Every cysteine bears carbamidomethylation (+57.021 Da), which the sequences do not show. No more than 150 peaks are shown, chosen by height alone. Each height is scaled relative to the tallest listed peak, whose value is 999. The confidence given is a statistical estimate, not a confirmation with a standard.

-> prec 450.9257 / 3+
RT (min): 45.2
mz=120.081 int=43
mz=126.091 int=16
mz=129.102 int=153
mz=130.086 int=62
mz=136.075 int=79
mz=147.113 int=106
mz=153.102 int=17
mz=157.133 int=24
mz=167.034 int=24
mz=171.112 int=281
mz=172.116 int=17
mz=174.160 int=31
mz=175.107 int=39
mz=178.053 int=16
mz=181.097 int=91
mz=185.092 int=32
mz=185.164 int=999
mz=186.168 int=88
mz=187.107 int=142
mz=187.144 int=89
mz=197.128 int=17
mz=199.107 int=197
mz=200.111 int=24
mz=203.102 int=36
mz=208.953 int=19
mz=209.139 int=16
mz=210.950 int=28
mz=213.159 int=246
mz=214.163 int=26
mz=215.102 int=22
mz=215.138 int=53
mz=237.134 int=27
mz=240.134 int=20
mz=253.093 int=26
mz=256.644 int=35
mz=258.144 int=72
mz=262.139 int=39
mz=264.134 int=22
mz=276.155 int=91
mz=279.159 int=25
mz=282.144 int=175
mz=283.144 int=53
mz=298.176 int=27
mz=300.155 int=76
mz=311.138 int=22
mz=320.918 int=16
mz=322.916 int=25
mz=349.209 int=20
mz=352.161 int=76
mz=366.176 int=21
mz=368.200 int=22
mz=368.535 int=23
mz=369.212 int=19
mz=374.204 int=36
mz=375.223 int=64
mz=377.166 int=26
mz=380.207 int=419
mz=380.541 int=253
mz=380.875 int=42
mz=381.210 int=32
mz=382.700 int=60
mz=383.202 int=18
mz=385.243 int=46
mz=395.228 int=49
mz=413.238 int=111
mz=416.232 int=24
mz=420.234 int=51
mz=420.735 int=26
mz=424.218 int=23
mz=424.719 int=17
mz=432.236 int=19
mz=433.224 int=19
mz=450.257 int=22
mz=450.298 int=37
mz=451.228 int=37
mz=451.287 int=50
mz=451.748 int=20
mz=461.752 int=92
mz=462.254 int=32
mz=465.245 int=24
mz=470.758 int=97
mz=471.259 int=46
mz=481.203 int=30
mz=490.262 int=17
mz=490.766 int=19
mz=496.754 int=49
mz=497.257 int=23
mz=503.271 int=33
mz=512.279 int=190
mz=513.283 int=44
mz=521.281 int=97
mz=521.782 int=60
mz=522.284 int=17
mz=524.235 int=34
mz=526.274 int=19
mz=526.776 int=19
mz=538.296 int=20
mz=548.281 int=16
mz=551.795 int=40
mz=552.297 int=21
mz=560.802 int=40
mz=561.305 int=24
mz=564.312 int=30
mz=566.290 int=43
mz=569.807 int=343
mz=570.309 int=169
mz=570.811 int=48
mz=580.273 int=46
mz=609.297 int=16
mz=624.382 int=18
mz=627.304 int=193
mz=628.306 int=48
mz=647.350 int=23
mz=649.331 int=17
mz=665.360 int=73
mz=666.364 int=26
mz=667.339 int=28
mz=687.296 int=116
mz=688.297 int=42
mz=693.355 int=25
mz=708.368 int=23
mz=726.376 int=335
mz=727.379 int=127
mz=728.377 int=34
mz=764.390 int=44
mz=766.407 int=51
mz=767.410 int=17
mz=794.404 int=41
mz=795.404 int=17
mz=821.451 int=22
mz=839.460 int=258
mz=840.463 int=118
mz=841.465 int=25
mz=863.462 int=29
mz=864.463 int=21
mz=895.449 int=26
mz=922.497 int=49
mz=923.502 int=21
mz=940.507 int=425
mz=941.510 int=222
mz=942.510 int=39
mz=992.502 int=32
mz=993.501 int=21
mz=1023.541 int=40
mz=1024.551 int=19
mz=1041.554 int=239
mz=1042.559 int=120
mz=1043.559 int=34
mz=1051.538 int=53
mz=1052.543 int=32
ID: VIPTTLVDHVEK (confidence 99%)
Modifications: none
Elemental formula: C61H103N15O19
Precursor mass error: -0.1 ppm
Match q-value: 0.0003
Residues the ladder does not order: V1-I2
Fragment ions: 147.113 -> y1+; 276.155 -> y2+; 375.223 -> y3+; 512.279 -> y4+; 256.644 -> y4++; 627.304 -> y5+; 726.376 -> y6+; 839.460 -> y7+; 420.234 -> y7++; 940.507 -> y8+; 470.758 -> y8++; 1041.554 -> y9+; 521.281 -> y9++; 569.807 -> y10++; 380.207 -> y10+++; 213.159 -> b2+; 129.102 -> y1-H2O+; 130.086 -> y1-NH3+; 258.144 -> y2-H2O+; 609.297 -> y5-H2O+; 708.368 -> y6-H2O+; 821.451 -> y7-H2O+; 922.497 -> y8-H2O+; 461.752 -> y8-H2O++; 1023.541 -> y9-H2O+; 560.802 -> y10-H2O++; 185.164 -> a2+; 171.112 -> internal PT-CO; 175.107 -> internal TT-CO; 181.097 -> internal PT-H2O; 185.092 -> internal TT-H2O; 187.107 -> internal VD-CO; 187.144 -> internal TL-CO; 197.128 -> internal TL-H2O; 199.107 -> internal PT; 203.102 -> internal TT; 209.139 -> internal HV-CO; 215.102 -> internal VD; 215.138 -> internal TL; 237.134 -> internal HV; 253.093 -> internal DH; 282.144 -> internal PTT-H2O; 300.155 -> internal PTT; 352.161 -> internal VDH; 366.176 -> internal HVE; 413.238 -> internal IPTT; 451.228 -> internal VDHV; 465.245 -> internal LVDH; 481.203 -> internal DHVE; 172.116 -> internal PT-CO isotope; 186.168 -> a2+ isotope; 200.111 -> internal PT isotope; 214.163 -> b2+ isotope; 283.144 -> internal PTT-H2O isotope; 380.541 -> y10+++ isotope; 380.875 -> y10+++ 2nd isotope; 381.210 -> y10+++ 3rd isotope; 420.735 -> y7++ isotope; 462.254 -> y8-H2O++ isotope; 471.259 -> y8++ isotope; 513.283 -> y4+ isotope; 521.782 -> y9++ isotope; 522.284 -> y9++ 2nd isotope; 561.305 -> y10-H2O++ isotope; 570.309 -> y10++ isotope; 570.811 -> y10++ 2nd isotope; 628.306 -> y5+ isotope; 727.379 -> y6+ isotope; 728.377 -> y6+ 2nd isotope; 840.463 -> y7+ isotope; 841.465 -> y7+ 2nd isotope; 923.502 -> y8-H2O+ isotope; 941.510 -> y8+ isotope; 942.510 -> y8+ 2nd isotope; 1024.551 -> y9-H2O+ isotope; 1042.559 -> y9+ isotope; 1043.559 -> y9+ 2nd isotope

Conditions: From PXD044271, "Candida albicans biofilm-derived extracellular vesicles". Species sampled: Candida albicans. Digestion of the proteins employed trypsin. Acquisition was done on Q Exactive HF.